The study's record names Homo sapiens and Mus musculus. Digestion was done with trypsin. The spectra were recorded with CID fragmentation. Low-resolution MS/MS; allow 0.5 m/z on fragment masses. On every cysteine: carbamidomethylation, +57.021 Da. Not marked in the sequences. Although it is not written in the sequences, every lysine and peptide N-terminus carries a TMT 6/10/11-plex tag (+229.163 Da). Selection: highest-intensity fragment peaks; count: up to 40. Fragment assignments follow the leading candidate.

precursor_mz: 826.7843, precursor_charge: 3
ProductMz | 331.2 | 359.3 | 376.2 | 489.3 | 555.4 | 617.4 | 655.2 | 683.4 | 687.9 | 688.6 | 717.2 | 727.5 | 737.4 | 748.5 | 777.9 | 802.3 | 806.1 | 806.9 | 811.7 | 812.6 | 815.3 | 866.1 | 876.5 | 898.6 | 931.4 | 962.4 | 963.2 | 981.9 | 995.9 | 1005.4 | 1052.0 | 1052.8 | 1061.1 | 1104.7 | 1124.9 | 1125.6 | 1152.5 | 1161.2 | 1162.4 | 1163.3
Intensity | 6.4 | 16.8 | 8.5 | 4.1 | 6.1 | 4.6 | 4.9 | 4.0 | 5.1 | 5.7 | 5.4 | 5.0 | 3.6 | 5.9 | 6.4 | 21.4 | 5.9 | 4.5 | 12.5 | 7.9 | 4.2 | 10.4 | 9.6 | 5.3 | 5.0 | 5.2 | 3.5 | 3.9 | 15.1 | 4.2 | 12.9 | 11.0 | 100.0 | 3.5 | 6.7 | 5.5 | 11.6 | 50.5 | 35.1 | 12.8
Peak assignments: nothing assigned
Proposed sequence: unassigned
Measured neutral mass: 2477.331 Da